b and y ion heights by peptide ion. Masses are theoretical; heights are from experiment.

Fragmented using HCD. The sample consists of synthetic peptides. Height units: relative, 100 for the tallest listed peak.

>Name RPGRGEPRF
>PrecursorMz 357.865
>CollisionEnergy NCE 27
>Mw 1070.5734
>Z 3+
Product m/z	Relative	ion
166.086	9.3	y1
210.124	4.4	y3++
234.146	10.1	b4++
254.161	16.4	b2
262.656	4.5	b5++
311.183	6.8	b3
322.187	1.3	y2
327.178	94.8	b6++
375.704	7.5	b7++
409.717	4.7	y7++
419.240	100.0	y3
458.243	95.3	y8++
548.283	4.2	y4
605.304	13.9	y5
//

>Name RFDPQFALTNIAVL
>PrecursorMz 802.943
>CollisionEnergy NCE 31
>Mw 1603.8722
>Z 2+
Product m/z	Relative	ion
132.102	3.0	y1
231.170	23.5	y2
302.207	2.4	y3
304.177	1.7	b2
415.292	0.8	y4
419.204	33.9	b3
431.714	48.8	b7++
488.256	38.0	b8++
538.780	36.6	b9++
595.801	16.7	b10++
644.315	17.3	b5
652.343	100.0	b11++
687.862	10.9	b12++
737.396	2.2	b13++
791.383	21.7	b6
862.421	45.9	b7
975.505	32.5	b8
1076.552	15.4	b9
1190.595	59.3	b10
1303.679	9.8	b11
1374.716	28.9	b12
1473.785	0.7	b13
//

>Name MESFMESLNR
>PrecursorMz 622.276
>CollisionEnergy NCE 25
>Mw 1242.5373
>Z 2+
Product m/z	Relative	ion
175.119	3.6	y1
261.090	64.4	b2
289.162	7.3	y2
348.122	17.5	b3
375.184	2.0	y6++
402.246	6.2	y3
448.718	1.8	y7++
489.278	25.0	y4
492.234	1.7	y8++
495.191	5.4	b4
556.756	2.2	y9++
618.321	42.1	y5
626.231	2.9	b5
749.361	47.2	y6
755.274	1.6	b6
842.306	0.9	b7
896.429	25.7	y7
983.461	100.0	y8
1069.433	0.8	b9
1112.504	14.7	y9
//

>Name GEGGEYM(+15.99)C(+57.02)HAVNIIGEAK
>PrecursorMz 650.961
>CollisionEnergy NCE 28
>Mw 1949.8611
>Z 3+
Product m/z	Relative	ion
147.113	2.8	y1
187.071	31.9	b2
218.150	10.2	y2
244.093	8.8	b3
301.114	1.8	b4
404.214	12.2	y4
517.298	10.9	y5
526.298	1.8	y10++
606.314	5.6	y11++
630.382	3.1	y6
679.831	12.0	y12++
717.792	0.6	b13++
744.425	10.8	y7
761.363	29.7	y13++
825.884	9.5	y14++
843.493	5.0	y8
854.395	13.8	y15++
882.906	100.0	y16++
914.531	6.4	y9
1051.589	3.0	y10
1211.620	2.4	y11
//

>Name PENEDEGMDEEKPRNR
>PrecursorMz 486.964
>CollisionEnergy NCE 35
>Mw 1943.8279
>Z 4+
Product m/z	Relative	ion
175.119	6.4	y1
227.103	9.8	b2
271.662	2.9	y4++
289.162	1.5	y2
335.709	11.7	y5++
341.146	10.6	b3
348.512	4.1	y8+++
392.193	4.5	y9+++
400.230	12.5	y6++
411.200	3.1	y10+++
464.752	37.2	y7++
470.188	14.2	b4
522.265	100.0	y8++
542.316	3.3	y4
585.215	29.8	b5
587.785	25.8	y9++
616.296	52.9	y10++
680.817	10.5	y11++
738.331	3.7	y12++
771.279	6.3	b7
//

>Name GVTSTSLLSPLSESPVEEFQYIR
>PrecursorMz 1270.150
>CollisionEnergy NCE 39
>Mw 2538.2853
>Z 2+
Product m/z	Relative	ion
157.097	16.3	b2
175.119	100.0	y1
258.145	33.0	b3
345.177	29.1	b4
451.266	29.4	y3
579.325	22.2	y4
726.393	51.8	y5
855.436	48.4	y6
984.479	19.3	y7
1180.600	59.8	y9
1267.632	64.0	y10
1396.674	25.0	y11
1483.706	31.8	y12
1693.843	72.3	y14
1780.875	39.7	y15
//

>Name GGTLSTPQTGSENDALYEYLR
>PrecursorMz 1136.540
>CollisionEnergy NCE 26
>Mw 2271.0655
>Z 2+
Product m/z	Relative	ion
175.119	5.8	y1
216.098	11.7	b3
329.182	10.2	b4
416.214	5.0	b5
451.266	9.4	y3
580.309	10.3	y4
743.372	16.0	y5
856.456	5.9	y6
878.413	100.0	y15++
927.493	8.5	y7
928.937	21.8	y16++
1028.995	4.8	y18++
1156.563	8.8	y9
1285.606	8.6	y10
1372.638	8.4	y11
1429.659	23.6	y12
1529.708	5.3	b16
1530.707	19.3	y13
1755.818	69.0	y15
1856.866	6.7	y16
//

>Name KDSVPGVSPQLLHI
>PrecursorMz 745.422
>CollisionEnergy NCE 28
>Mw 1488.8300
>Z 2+
Product m/z	Relative	ion
132.102	0.7	y1
244.129	32.0	b2
269.161	39.5	y2
331.161	4.3	b3
382.245	6.3	y3
430.230	37.5	b4
495.329	2.6	y4
498.261	2.1	b10++
527.282	1.3	b5
530.811	6.3	y10++
554.803	2.7	b11++
580.345	1.3	y11++
584.304	1.6	b6
611.346	1.1	b12++
623.388	0.8	y5
679.875	20.8	b13++
683.372	8.7	b7
720.440	10.5	y6
770.404	4.9	b8
807.472	14.2	y7
906.541	1.6	y8
963.562	5.1	y9
995.516	3.0	b10
1060.615	100.0	y10
1108.600	5.8	b11
1159.683	1.9	y11
1221.684	18.1	b12
1246.715	3.4	y12
1361.742	3.2	y13
//